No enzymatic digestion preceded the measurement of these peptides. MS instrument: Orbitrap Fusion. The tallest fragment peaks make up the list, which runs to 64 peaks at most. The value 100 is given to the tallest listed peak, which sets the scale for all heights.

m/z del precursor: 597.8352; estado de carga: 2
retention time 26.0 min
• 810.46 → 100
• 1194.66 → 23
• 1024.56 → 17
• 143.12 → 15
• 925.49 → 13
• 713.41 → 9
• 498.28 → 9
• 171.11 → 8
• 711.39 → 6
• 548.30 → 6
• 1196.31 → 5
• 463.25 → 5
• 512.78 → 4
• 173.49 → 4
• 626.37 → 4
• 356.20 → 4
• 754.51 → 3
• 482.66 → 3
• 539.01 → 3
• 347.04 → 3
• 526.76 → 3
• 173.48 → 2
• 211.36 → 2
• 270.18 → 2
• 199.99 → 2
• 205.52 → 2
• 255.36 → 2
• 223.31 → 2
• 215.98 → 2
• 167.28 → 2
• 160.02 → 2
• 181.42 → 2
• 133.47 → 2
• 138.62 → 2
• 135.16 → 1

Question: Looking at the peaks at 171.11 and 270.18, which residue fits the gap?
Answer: Delta = 99.07; match: valine (V) (residue mass 99.07).

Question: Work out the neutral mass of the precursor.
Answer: The calculation (m/z − 1.00728) × 2 returns 1193.656 Da.

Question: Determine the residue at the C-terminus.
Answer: Valine (V)

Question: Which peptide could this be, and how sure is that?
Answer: {"GIVDPSKSHRV": "firm, 99%"}

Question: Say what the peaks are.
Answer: 143.12 (a_2), 171.11 (b_2), 270.18 (b_3), 463.25 (y_8^2), 498.28 (y_4), 512.78 (y_9^2), 626.37 (y_5), 713.41 (y_6), 810.46 (y_7), 925.49 (y_8), 1024.56 (y_9), 1194.66 (precursor)

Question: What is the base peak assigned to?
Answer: At m/z 810.46 the ion is y_7, which denotes the last 7 residues (PSKSHRV), charge 1+.

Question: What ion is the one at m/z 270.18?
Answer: Assignment for m/z 270.18: b_3, i.e. the first 3 residues (GIV), charge 1+.